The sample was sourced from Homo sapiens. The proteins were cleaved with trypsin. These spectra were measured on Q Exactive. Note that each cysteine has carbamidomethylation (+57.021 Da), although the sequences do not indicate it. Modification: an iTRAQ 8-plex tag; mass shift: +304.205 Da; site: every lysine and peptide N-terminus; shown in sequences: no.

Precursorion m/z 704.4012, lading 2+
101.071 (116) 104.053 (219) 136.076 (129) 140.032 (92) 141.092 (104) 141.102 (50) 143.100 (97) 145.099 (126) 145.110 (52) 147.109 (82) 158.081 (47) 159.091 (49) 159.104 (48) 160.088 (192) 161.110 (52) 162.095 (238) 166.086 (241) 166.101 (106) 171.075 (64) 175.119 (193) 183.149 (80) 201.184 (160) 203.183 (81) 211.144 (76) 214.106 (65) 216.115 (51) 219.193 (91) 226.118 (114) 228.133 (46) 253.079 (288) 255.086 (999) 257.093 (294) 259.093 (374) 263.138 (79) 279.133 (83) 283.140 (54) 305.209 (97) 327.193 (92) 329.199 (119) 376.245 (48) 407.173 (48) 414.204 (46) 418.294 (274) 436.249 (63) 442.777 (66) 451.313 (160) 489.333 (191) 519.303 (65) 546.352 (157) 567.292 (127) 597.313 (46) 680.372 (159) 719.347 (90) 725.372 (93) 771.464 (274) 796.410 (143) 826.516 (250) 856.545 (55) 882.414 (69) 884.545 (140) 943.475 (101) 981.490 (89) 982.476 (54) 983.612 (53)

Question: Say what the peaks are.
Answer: 418.29 = b1; 771.46 = b5; 166.09 = y1; 104.05 = imm(M); 489.33 = b2; 546.35 = b3; 884.55 = b6; 101.07 = imm(Q); 305.21 = tag ion; 856.55 = a6; 983.61 = b7; 407.17 = y3-H2O

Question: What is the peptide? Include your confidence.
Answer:
1) LAGPQLVQMF (almost certain)